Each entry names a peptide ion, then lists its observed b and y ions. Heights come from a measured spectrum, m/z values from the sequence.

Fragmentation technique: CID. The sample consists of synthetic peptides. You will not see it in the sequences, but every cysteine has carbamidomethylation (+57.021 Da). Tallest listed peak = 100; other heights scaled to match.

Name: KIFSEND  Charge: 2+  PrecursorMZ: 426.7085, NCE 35
(134.045 10) (y1)
(242.186 27) (b2)
(248.088 27) (y2)
(360.190 11) (b6++)
(377.130 6) (y3)
(389.255 100) (b3)
(464.162 66) (y4)
(476.287 11) (b4)
(605.329 41) (b5)
(611.231 29) (y5)
(719.372 41) (b6)

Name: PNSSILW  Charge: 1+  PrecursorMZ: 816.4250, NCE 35
(299.135 30) (b3)
(318.181 2) (y2)
(386.167 9) (b4)
(499.251 39) (b5)
(605.329 2) (y5)
(612.335 100) (b6)

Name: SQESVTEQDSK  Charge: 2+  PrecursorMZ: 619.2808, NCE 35
(216.098 26) (b2)
(234.145 6) (y2)
(345.140 21) (b3)
(349.172 10) (y3)
(432.173 7) (b4)
(477.230 19) (y4)
(511.735 3) (y9++)
(531.241 18) (b5)
(575.765 7) (y10++)
(606.273 20) (y5)
(632.289 4) (b6)
(707.321 100) (y6)
(761.331 5) (b7)
(806.389 24) (y7)
(889.390 6) (b8)
(893.421 61) (y8)
(1004.417 21) (b9)
(1022.464 86) (y9)
(1091.449 4) (b10)

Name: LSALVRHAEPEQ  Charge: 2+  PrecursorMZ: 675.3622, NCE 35
(272.160 1) (b3)
(276.119 2) (y2)
(373.172 36) (y3)
(483.244 2) (y8++)
(484.313 3) (b5)
(502.214 1) (y4)
(537.806 8) (b10++)
(573.251 1) (y5)
(575.304 5) (y10++)
(602.328 31) (b11++)
(618.820 9) (y11++)
(640.414 7) (b6)
(710.310 4) (y6)
(777.473 11) (b7)
(848.510 11) (b8)
(866.411 10) (y7)
(965.480 8) (y8)
(977.553 100) (b9)
(1074.605 2) (b10)
(1203.648 2) (b11)

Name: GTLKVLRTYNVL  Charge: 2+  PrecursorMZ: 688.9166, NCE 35
(345.213 1) (y3)
(384.758 2) (b7++)
(400.255 4) (b4)
(435.282 2) (b8++)
(489.293 1) (y8++)
(499.324 16) (b5)
(508.277 5) (y4)
(516.814 3) (b9++)
(553.340 12) (y9++)
(573.835 25) (b10++)
(609.324 33) (y5)
(609.882 28) (y10++)
(612.408 7) (b6)
(623.369 100) (b11++)
(660.406 13) (y11++)
(765.425 16) (y6)
(768.509 11) (b7)
(869.557 6) (b8)
(878.509 36) (y7)
(977.578 34) (y8)
(1032.620 11) (b9)
(1105.673 6) (y9)
(1146.663 5) (b10)
(1245.731 2) (b11)

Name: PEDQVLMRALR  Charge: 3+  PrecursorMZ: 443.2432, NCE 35
(175.119 5) (y1)
(227.103 10) (b2)
(323.694 3) (y5++)
(342.130 6) (b3)
(359.240 2) (y3)
(380.237 6) (y6++)
(429.771 7) (y7++)
(470.188 2) (b4)
(485.245 6) (b8++)
(493.800 24) (y8++)
(515.341 2) (y4)
(551.313 78) (y9++)
(569.257 2) (b5)
(615.835 100) (y10++)

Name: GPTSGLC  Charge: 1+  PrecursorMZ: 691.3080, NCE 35
(256.129 9) (b3)
(292.133 15) (y2)
(343.161 4) (b4)
(349.154 10) (y3)
(400.183 10) (b5)
(436.186 24) (y4)
(513.267 100) (b6)
(537.234 4) (y5)

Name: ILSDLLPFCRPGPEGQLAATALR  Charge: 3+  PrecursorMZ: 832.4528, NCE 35
(429.234 3) (b4)
(542.318 7) (b5)
(655.403 12) (b6)
(656.858 4) (b11++)
(718.902 3) (y14++)
(798.416 2) (b14++)
(872.452 1) (y16++)
(920.978 100) (y17++)
(977.520 18) (y18++)
(1034.062 3) (y19++)
(1091.576 2) (y20++)
(1135.092 13) (y21++)

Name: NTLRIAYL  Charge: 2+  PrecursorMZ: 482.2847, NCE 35
(216.098 16) (b2)
(295.165 91) (y2)
(329.182 6) (b3)
(335.206 3) (b6++)
(366.202 4) (y3)
(416.737 57) (b7++)
(425.263 5) (y7++)
(598.367 9) (b5)
(635.388 21) (y5)
(669.404 100) (b6)
(748.472 38) (y6)
(832.468 47) (b7)

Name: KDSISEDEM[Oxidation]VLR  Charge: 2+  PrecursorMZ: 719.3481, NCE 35
(244.129 18) (b2)
(387.271 18) (y3)
(444.245 12) (b4)
(534.307 12) (y4)
(660.320 12) (b6)
(663.349 53) (y5)
(775.347 41) (b7)
(778.376 29) (y6)
(904.389 12) (b8)
(907.419 24) (y7)
(994.451 100) (y8)
(1107.535 12) (y9)
(1194.567 41) (y10)
(1263.577 12) (b11)
(1309.594 53) (y11)

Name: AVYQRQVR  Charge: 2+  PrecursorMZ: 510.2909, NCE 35
(171.113 12) (b2)
(175.119 55) (y1)
(274.187 10) (y2)
(279.677 2) (y4++)
(334.176 6) (b3)
(343.706 8) (y5++)
(373.701 5) (b6++)
(402.246 34) (y3)
(425.238 40) (y6++)
(462.235 6) (b4)
(474.772 16) (y7++)
(558.347 6) (y4)
(618.336 22) (b5)
(686.406 7) (y5)
(746.394 24) (b6)
(845.463 100) (b7)
(849.469 5) (y6)